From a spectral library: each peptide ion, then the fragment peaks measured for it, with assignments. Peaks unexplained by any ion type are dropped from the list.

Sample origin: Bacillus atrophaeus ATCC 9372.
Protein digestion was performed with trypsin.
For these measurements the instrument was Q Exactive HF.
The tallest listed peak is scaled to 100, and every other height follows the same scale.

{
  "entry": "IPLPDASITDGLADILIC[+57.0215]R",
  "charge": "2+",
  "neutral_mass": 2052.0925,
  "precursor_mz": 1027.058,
  "peakList": [[1246.644,100,"y11"],[211.144,86,"b2"],[1729.874,80,"y16"],[1030.570,78,"y9"],[865.444,65,"y16++"],[674.403,44,"y5"],[1446.763,40,"y13"],[1145.595,40,"y10"],[183.149,40,"a2"],[860.468,34,"y7"],[1517.794,29,"y14"],[284.124,28,"PDA internal"],[1842.969,24,"y17"],[1359.717,23,"y12"],[561.321,21,"y4"],[789.434,21,"y6"],[324.228,21,"b3"],[1632.797,20,"y15"],[371.155,20,"PDAS internal"],[335.148,19,"y2"],[448.232,18,"y3"],[1023.533,15,"b10"],[1018.539,15,"precursor-NH3++"],[676.374,14,"b7-H2O"],[922.484,13,"y17++ M+1"],[970.506,13,"y18++"],[175.118,13,"y1"],[973.534,13,"y8"],[213.087,12,"PD internal"],[494.260,11,"PLPDA internal"],[694.376,11,"b7"],[484.237,10,"PDASI internal"],[921.982,10,"y17++"]]
}
Match confidence: 99%

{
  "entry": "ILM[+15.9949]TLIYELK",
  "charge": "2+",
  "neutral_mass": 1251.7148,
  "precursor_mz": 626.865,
  "peakList": [[199.180,100,"a2"],[879.520,58,"y7"],[962.555,42,"y8-CH4SO"],[129.102,39,"y1-H2O"],[1026.549,38,"y8"],[227.174,37,"b2"],[552.302,36,"y4"],[136.075,31,"Y immonium"],[665.384,31,"y5"],[260.196,29,"y2"],[778.468,23,"y6"],[147.113,21,"y1"],[374.209,15,"b3"],[504.774,13,"y8-H2O++"],[389.239,12,"y3"],[187.143,11,"TL-CO internal"],[249.091,10,"M[+15.9949]T internal"],[475.259,10,"b4"],[130.086,10,"y1-NH3"],[215.138,10,"TL internal"],[293.112,9,"YE internal"],[561.316,9,"y9-H2O++"],[102.055,9,"E immonium"],[457.250,9,"b4-H2O"],[371.228,8,"y3-H2O"]]
}
Match confidence: 99%

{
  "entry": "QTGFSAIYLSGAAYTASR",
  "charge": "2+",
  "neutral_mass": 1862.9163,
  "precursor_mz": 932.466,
  "peakList": [[1159.571,100,"y11"],[883.425,64,"y9"],[996.508,51,"y10"],[1272.655,34,"y12"],[796.393,34,"y8"],[923.456,27,"precursor-H2O++"],[1343.690,21,"y13"],[417.174,19,"b4-NH3"],[1634.810,15,"y16"],[230.112,14,"b2"],[575.248,11,"b6-NH3"],[688.332,10,"b7-NH3"],[574.259,10,"b6-H2O"],[504.207,9,"b5-NH3"],[668.336,9,"y6"],[687.343,8,"b7-H2O"],[597.292,7,"y5"],[739.373,7,"y7"],[287.134,6,"b3"],[416.189,6,"b4-H2O"],[212.102,6,"b2-H2O"],[269.123,5,"b3-H2O"],[333.190,5,"y3"],[850.405,5,"b8-H2O"]]
}
Match confidence: 99%

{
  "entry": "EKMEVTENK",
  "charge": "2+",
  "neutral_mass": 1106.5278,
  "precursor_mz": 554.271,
  "peakList": [[129.102,100,"y1-H2O"],[240.134,53,"b2-H2O"],[850.395,47,"y7"],[261.156,29,"y2"],[491.247,27,"y4"],[545.267,26,"precursor-H2O++"],[719.360,25,"y6"],[590.317,20,"y5"],[84.081,18,"K-NH3 immonium"],[500.217,12,"b4-H2O"],[371.175,10,"b3-H2O"],[147.112,9,"y1"],[489.748,9,"y8++"],[390.195,9,"y3"],[389.186,7,"b3"],[372.186,6,"y3-H2O"],[599.285,6,"b5-H2O"],[261.090,6,"ME internal"],[130.086,6,"y1-NH3"],[701.344,6,"y6-H2O"],[244.129,5,"y2-NH3"],[351.168,5,"b6-NH3++"],[360.157,4,"MEV internal"],[102.055,4,"a1"],[833.379,4,"y7-NH3"],[104.054,4,"M immonium"],[345.140,4,"TEN internal"],[474.222,3,"y4-NH3"],[258.146,3,"b2"],[243.145,3,"y2-H2O"],[84.045,3,"E-H2O immonium"]]
}
Match confidence: 99%

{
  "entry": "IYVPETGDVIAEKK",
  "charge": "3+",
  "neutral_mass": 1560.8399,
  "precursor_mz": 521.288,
  "peakList": [[593.819,100,"y11++"],[249.159,98,"a2"],[277.154,88,"b2"],[136.076,73,"Y immonium"],[129.102,60,"y1-H2O"],[960.531,53,"y9"],[199.108,34,"PE-CO internal"],[227.102,32,"PE internal"],[275.207,24,"y2"],[147.113,23,"y1"],[475.287,21,"y4"],[1089.565,19,"y10"],[500.198,17,"PETGD internal"],[859.483,16,"y8"],[588.367,15,"y5"],[584.811,15,"y11-H2O++"],[643.351,14,"y12++"],[1186.613,13,"y11"],[130.086,11,"y1-NH3"],[197.128,9,"VP internal"],[599.264,9,"PETGDV internal"]]
}
Match confidence: 99%

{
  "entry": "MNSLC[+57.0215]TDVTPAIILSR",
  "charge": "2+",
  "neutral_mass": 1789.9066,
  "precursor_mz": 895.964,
  "peakList": [[1345.712,100,"y12"],[769.494,87,"y7"],[1185.684,80,"y11"],[870.543,74,"y8"],[1084.634,56,"y10"],[969.608,47,"y9"],[333.122,45,"b3"],[315.111,41,"b3-H2O"],[246.091,31,"b2"],[175.119,27,"y1"],[488.318,25,"y4"],[428.194,18,"b4-H2O"],[375.234,14,"y3"],[377.110,11,"C[+57.0215]TD internal"],[1328.689,10,"y12-NH3"],[446.205,10,"b4"],[1545.828,10,"y14"],[201.122,9,"SL internal"],[173.128,9,"SL-CO internal"],[262.150,8,"y2"]]
}
Match confidence: 99%